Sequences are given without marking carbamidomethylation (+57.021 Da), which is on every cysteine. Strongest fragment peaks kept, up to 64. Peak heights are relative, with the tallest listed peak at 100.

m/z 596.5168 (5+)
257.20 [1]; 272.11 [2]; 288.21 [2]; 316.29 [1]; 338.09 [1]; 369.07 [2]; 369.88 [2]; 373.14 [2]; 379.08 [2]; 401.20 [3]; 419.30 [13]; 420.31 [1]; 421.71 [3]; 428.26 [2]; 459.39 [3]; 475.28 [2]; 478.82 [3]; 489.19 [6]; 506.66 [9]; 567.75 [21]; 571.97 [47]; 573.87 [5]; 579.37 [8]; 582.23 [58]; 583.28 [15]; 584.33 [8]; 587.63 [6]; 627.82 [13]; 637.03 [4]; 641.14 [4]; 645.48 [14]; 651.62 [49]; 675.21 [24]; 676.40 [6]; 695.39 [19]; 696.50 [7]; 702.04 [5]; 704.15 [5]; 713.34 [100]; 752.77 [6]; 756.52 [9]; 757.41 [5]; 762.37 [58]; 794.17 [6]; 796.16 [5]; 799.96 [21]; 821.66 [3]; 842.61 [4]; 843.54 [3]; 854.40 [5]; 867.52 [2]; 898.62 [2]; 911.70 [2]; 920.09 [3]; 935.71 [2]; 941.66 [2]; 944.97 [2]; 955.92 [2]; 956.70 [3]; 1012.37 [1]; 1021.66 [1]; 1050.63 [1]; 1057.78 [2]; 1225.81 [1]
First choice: VRQDKEPLKPNPDLSYAANFLYMLR
Estimated probability: 0.50
Competing matches: VRQDKEPIKPNPDLSYAANFLYMLR 0.50
Measured neutral mass: 2977.548 Da
Ions assigned (top candidate): 401.20 is y3-H2O+ | 419.30 is y3+ | 420.31 is y3+ isotope | 478.82 is y7++ | 506.66 is b13+++ | 582.23 is y4+ | 583.28 is y4+ isotope | 627.82 is b16+++ | 651.62 is b17+++ | 675.21 is b18+++ or y11++ | 695.39 is y5+ | 696.50 is y5+ isotope | 702.04 is b12++ | 713.34 is b19+++ | 756.52 is b6+ | 757.41 is b6+ isotope | 762.37 is b20+++ | 799.96 is b21+++ | 842.61 is y6+ | 956.70 is y7+

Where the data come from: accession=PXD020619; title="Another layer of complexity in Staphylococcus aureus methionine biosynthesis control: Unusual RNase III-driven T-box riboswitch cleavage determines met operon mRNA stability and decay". The sample derives from Staphylococcus aureus subsp. aureus str. Newman. The sample: strain: Newman; material: cells; medium: chemically defined medium without methionine; treatment: methionine addition after methionine deprivation; dose: 10 mM methionine. Enzyme: trypsin. Fragments were measured at unit resolution, so match them within 0.5 m/z.